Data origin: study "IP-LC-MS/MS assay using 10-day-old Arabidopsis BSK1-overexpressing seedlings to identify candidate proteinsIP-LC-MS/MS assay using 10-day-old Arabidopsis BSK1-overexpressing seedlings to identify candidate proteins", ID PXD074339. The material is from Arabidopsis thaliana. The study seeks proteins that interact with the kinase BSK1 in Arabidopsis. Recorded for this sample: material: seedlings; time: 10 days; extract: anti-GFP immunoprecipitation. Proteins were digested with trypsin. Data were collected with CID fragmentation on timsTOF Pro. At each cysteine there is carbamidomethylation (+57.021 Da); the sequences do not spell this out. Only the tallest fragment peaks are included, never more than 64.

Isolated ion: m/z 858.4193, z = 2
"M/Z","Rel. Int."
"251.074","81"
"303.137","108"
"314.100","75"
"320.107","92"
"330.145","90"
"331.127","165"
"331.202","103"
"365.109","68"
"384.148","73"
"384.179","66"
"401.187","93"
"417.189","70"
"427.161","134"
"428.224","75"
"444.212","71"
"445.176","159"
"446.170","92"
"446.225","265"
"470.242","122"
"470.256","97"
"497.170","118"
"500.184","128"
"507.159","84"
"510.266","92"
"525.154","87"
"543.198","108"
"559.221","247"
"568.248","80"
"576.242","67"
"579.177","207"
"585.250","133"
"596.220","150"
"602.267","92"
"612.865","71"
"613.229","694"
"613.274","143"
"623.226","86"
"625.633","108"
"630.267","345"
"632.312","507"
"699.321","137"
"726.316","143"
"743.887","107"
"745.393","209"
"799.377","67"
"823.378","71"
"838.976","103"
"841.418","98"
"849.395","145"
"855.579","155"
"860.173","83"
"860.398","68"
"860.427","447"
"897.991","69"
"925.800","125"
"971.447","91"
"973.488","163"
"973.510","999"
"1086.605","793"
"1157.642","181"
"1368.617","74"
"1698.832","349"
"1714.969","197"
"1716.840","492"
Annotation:
331.202 y3
446.225 y4
632.312 y5
745.393 y6
860.427 y7
973.510 y8
1086.605 y9
1157.642 y10
743.887 y13++
331.127 b3
445.176 b4
559.221 b5
630.267 b6
971.447 b9
428.224 y4-H2O
314.100 b3-NH3
427.161 b4-H2O
613.229 b6-NH3
726.316 b7-NH3
1368.617 b12-NH3
303.137 a3
849.395 parent-H2O++
330.145 int TNN
Top candidate: NDTNNAILDLWDSPK
Posterior probability: 0.99
Alternative assignments: none
Mods: none
Precursor error: +4.6 ppm
Bond coverage: 11 of 14